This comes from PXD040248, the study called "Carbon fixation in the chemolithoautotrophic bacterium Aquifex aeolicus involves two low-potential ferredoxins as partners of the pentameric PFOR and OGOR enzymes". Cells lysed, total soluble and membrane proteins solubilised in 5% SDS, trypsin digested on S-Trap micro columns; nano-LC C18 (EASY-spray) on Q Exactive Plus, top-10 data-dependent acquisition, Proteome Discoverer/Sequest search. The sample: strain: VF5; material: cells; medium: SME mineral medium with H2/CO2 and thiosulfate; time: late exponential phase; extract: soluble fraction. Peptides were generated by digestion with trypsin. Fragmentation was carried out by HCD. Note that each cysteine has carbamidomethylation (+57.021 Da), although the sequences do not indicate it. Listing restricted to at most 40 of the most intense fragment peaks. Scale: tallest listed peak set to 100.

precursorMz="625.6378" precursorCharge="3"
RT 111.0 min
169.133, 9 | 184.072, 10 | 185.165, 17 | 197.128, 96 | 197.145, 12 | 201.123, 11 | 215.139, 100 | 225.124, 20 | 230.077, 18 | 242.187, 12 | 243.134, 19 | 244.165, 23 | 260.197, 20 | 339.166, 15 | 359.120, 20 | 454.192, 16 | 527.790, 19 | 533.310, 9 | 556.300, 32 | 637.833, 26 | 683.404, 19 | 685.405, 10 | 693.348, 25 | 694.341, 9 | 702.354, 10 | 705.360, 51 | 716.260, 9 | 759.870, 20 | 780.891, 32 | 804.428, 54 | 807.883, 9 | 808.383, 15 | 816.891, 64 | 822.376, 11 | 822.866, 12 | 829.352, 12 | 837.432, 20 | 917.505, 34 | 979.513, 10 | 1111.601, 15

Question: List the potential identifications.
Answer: EINDEYGHLVGDCILK, very high

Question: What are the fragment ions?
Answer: {"215.139": "a2", "225.124": "b2-H2O", "230.077": "internal-ND", "242.187": "y2-H2O", "243.134": "b2", "260.197": "y2", "339.166": "b3-H2O", "359.120": "internal-NDE", "454.192": "b4-H2O", "527.790": "y9++", "533.310": "y4", "556.300": "y10++", "637.833": "y11++", "693.348": "y12-H2O++", "702.354": "y12++", "705.360": "y6", "759.870": "y13++", "804.428": "y7", "807.883": "y14-H2O++", "808.383": "y14-NH3++", "816.891": "y14++", "917.505": "y8", "1111.601": "y10"}